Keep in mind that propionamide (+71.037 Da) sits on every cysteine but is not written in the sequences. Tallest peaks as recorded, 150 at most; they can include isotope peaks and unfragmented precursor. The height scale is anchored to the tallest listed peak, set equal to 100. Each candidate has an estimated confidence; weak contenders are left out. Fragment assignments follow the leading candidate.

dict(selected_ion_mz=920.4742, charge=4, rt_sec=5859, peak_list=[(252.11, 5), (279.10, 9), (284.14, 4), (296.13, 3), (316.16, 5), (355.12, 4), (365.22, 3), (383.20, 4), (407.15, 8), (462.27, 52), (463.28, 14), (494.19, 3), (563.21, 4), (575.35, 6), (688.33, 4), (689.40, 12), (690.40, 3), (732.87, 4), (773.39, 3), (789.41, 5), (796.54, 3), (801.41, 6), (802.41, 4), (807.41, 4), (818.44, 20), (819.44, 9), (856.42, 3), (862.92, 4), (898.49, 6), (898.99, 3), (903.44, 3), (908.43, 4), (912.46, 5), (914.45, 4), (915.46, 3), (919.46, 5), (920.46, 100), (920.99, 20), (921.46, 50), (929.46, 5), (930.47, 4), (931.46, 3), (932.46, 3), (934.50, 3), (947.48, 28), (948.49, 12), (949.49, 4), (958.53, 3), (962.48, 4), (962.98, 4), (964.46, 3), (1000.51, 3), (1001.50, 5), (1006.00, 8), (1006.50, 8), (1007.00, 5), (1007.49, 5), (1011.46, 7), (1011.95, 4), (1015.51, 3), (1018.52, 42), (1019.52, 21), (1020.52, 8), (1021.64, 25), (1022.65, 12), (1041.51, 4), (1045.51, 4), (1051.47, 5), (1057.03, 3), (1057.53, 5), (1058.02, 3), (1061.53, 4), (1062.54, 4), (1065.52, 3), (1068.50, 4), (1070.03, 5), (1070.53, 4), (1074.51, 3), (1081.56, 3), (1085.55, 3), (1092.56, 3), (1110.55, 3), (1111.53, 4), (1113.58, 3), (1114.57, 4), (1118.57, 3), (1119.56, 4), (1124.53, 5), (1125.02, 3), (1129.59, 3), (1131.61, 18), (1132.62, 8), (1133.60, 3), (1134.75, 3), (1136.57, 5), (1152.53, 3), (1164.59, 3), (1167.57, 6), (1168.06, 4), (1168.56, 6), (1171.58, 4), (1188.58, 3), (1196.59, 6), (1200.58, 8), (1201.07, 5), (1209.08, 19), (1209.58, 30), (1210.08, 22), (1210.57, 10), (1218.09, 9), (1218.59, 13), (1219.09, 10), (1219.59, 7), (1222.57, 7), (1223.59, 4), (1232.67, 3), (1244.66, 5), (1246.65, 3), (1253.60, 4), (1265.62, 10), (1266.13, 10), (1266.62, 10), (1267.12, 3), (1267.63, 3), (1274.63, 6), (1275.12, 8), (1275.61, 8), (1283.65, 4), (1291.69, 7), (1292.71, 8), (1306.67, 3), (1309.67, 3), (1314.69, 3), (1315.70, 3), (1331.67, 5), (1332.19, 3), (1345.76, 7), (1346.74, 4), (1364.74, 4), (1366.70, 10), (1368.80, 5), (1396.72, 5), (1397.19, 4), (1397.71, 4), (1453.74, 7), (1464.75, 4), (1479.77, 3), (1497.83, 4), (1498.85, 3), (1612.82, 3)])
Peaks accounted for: y3 365.22, y4 462.27, y5 575.35, y6 689.40, y7 818.44, y8 947.48, y9 1018.52, y10 1131.61, y11 1244.66, y12 1345.76, y20++ 1133.60, y23++ 1314.69, y28+++ 1062.54, b2 279.10, b3 407.15, b4 494.19, b9 1051.47, b10 1152.53, b18++ 1045.51, b20++ 1167.57, b21++ 1218.09, b22++ 1274.63, b24++ 1366.70, y7-NH3 801.41, y8-H2O 929.46, y9-H2O 1000.51, y9-NH3 1001.50, y10-H2O 1113.58, b5-H2O 563.21, b21-H2O++ 1209.08, b22-H2O++ 1265.62, prec++++ 920.46, internal PFA 316.16, y4 iso1 463.28, y6 iso1 690.40, y7-NH3 iso1 802.41, y7 iso1 819.44, y8-H2O iso1 930.47, y8 iso1 948.49, y8 iso2 949.49, y9 iso1 1019.52, y9 iso2 1020.52, y10 iso1 1132.62, b21-H2O++ iso1 1209.58, b21-H2O++ iso2 1210.08, b21++ iso1 1218.59, b21++ iso2 1219.09, b21++ iso3 1219.59, b22-H2O++ iso1 1266.13, b22-H2O++ iso2 1266.62, b22-H2O++ iso3 1267.12
Peptide call: DYQSSLEDLTFNSKPHINMLTILAEENLPFAK (confidence 90%)
Elemental formula: C165H256N40O53S
Calculated mass: 3677.8287 Da
Precursor mass error: +10.6 ppm
Bonds covered: 17 of 31
From protein: Pre-mRNA cleavage complex 2 protein Pcf11 (PCF11, O94913)
Protein positions: 21-52

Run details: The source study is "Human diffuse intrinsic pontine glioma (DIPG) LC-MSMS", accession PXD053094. The biological source of the sample is Homo sapiens. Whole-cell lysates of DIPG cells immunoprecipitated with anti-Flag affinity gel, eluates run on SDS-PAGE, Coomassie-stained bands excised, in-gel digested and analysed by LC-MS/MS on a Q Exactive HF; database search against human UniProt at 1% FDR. Conditions of this sample: material: anti-Flag immunoprecipitate from whole-cell lysate; extract: Flag affinity pull-down, SDS-PAGE gel bands. Digestion: trypsin. The instrument in this experiment was Q Exactive HF; ions were fragmented by HCD.